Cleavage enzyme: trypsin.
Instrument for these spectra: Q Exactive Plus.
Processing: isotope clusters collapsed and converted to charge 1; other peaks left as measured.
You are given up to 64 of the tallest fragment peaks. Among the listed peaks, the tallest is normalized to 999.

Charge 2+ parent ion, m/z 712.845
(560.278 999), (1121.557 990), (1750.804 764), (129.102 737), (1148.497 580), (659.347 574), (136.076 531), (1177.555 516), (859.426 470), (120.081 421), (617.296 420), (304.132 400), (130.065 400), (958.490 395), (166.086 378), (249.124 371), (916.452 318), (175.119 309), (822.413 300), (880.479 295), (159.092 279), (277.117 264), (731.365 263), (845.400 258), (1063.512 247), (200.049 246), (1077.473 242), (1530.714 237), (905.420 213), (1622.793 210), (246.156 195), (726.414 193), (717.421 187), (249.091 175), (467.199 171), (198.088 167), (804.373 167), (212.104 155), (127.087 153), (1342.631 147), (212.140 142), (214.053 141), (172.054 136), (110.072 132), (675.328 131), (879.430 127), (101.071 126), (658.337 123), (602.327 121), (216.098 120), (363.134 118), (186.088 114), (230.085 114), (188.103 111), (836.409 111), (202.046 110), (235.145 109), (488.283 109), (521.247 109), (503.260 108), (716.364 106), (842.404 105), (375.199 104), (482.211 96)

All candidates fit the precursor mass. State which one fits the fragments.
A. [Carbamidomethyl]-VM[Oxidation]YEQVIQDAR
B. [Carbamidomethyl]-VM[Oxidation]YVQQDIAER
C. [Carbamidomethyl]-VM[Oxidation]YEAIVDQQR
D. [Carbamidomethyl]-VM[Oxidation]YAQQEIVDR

B
Count the b and y ions that match: 7 for A, 9 for B, 6 for C and 5 for D.

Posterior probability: 0.85
Identified fragments: 101.071 is imm. Q; 129.102 is a1; 136.076 is imm. Y; 175.119 is y1; 304.132 is b2; 375.199 is y3; 467.199 is b3; 488.283 is y4; 731.365 is y6; 804.373 is b6-H2O; 842.404 is y7-NH3; 859.426 is y7; 958.490 is y8; 1121.557 is y9